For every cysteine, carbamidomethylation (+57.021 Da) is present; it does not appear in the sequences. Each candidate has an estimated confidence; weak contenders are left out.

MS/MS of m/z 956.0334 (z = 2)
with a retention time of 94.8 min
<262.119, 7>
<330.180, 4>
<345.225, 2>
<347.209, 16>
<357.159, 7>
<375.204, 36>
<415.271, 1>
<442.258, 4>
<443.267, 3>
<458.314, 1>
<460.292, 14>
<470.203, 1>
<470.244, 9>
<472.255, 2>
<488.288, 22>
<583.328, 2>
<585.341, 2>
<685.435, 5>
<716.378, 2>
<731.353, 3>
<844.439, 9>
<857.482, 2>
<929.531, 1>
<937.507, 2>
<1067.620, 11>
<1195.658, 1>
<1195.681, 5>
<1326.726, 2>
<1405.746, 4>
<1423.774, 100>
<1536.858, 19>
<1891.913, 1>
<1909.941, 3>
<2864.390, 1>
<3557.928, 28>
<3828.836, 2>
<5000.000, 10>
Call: GGFIIPMQIPGDNLIIGR, near certain
Theoretical neutral mass: 1910.0448 Da
Explained intensity: 79%
Bond coverage: 10 of 17
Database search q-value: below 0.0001
Order taken from the database: G1-F3, I9-P10, G11-D12, N13-L14, I16-R18
Assignments:
b3: 262.119
y3: 345.225
a4: 347.209
PMQ internal: 357.159
b4: 375.204
y4: 458.314
a5: 460.292
IPMQ internal: 470.244
b5: 488.288
b6: 585.341
y6: 685.435
b7: 716.378
b8: 844.439
y8: 857.482
y9-NH3: 937.507
y10: 1067.620
y11: 1195.681
y12: 1326.726
y13: 1423.774
y14: 1536.858

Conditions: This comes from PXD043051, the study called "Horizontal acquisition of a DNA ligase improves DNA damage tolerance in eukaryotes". The biological material was derived from Adineta vaga. Experimental condition: material: whole animal soluble protein extract. Peptides were generated by digestion with trypsin. Data were collected on timsTOF Pro.